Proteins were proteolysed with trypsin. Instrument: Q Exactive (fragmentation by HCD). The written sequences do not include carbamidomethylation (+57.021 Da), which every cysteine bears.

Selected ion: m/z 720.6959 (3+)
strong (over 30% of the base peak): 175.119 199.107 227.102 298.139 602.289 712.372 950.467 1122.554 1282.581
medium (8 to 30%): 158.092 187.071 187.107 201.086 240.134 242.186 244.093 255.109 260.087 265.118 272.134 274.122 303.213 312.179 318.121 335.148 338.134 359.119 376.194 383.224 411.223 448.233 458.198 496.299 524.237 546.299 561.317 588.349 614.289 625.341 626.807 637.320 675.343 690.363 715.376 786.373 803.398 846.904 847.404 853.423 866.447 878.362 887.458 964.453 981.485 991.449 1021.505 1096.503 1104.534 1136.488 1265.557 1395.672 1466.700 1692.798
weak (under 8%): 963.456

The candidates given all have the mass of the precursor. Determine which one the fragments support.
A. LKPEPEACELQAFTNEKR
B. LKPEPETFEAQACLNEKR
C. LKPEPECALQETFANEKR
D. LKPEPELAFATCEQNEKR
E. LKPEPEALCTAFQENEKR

Option E: LKPEPEALCTAFQENEKR. b and y ions with a match: 8 for A, 7 for B, 8 for C, 9 for D and 14 for E.

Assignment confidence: very high, 99%
Fragment annotation: 175.119 is y1, 303.213 is y2, 546.299 is y4, 675.343 is y5, 803.398 is y6, 950.467 is y7, 1021.505 is y8, 1122.554 is y9, 1282.581 is y10, 1395.672 is y11, 1466.700 is y12, 1692.798 is y14, 846.904 is y14++, 242.186 is b2, 158.092 is y1-NH3, 786.373 is y6-NH3, 1104.534 is y9-H2O, 1265.557 is y10-NH3, 298.139 is int PEA, 411.223 is int PEAL, 524.237 is int PEPEA, 637.320 is int PEPEAL, 847.404 is y14++ iso1
Probably mixed in: ADRDQYELLCR (2+), giving 187.071 is b2, 335.148 is y2, 448.233 is y3, 458.198 is b4, 561.317 is y4, 690.363 is y5, 853.423 is y6, 878.362 is b7, 981.485 is y7, 991.449 is b8, 1096.503 is y8